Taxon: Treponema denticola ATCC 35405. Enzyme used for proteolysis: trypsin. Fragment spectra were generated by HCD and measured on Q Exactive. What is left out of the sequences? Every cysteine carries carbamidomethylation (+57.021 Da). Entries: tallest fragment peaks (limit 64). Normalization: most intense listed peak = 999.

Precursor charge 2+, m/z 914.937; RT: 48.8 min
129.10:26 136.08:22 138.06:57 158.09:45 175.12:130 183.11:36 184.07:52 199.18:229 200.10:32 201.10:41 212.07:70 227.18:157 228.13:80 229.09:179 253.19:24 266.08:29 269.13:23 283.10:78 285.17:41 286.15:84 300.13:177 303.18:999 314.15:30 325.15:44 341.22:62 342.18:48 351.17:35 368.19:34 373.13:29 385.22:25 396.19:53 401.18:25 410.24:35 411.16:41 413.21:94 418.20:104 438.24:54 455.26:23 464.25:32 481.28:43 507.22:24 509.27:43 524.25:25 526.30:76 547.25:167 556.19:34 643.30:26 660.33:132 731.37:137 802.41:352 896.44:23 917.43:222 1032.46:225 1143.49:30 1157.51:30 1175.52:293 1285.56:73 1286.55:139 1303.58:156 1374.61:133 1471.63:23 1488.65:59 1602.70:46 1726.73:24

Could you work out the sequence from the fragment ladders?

Precursor: m/z 914.937; charge: 2+; neutral mass: 1827.859 Da.

y series, C-terminal end first, starting from the mass of water plus a proton (19.018):
y1 175.12: +156.10 = R
y2 303.18: +128.06 = Q
y3 418.20: +115.02 = D
y4 547.25: +129.05 = E
y5 660.33: +113.08 = L/I
y6 731.37: +71.04 = A
y7 802.41: +71.04 = A
y8 917.43: +115.02 = D
y9 1032.46: +115.03 = D
y10 1175.52: +143.06 = E(+14.02)
y11 1303.58: +128.06 = Q
y12 1374.61: +71.03 = A
y13 1488.65: +114.04 = N
y14 1602.70: +114.05 = N
Intact peptide (MH+) less the final y ion: 226.17 = perhaps L/I + L/I

We read the b series from the N-terminus, starting from a proton (1.007):
b2 227.18: +226.17 = perhaps L/I + L/I
b3 341.22: +114.04 = N
b4 455.26: +114.04 = N
b5 526.30: +71.04 = A

These steps get as far as (226.17 Da)NNAQE(+14.02)DDAALEDQR, leaving the gaps open. Each L may be isoleucine.

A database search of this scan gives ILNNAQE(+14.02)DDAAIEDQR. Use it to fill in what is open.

IL weighs 226.168, for the gap of 226.17.
The whole peptide comes to 1827.860 Da, against 1827.859 measured.

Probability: 0.90
Peaks accounted for:
158.09  y1-NH3
175.12  y1
199.18  a2
200.10  internal-AQ
201.10  internal-NN-CO
227.18  b2
228.13  internal-LN
229.09  internal-NN
285.17  y2-H2O
286.15  y2-NH3
300.13  internal-NNA
303.18  y2
314.15  internal-NAQ
341.22  b3
342.18  internal-LNN
373.13  internal-EDQ
401.18  y3-NH3
413.21  internal-LNNA
418.20  y3
438.24  b4-NH3
455.26  b4
509.27  b5-NH3
526.30  b5
547.25  y4
643.30  y5-NH3
660.33  y5
731.37  y6
802.41  y7
917.43  y8
1032.46  y9
1157.51  y10-H2O
1175.52  y10
1285.56  y11-H2O
1286.55  y11-NH3
1303.58  y11
1374.61  y12
1471.63  y13-NH3
1488.65  y13
1602.70  y14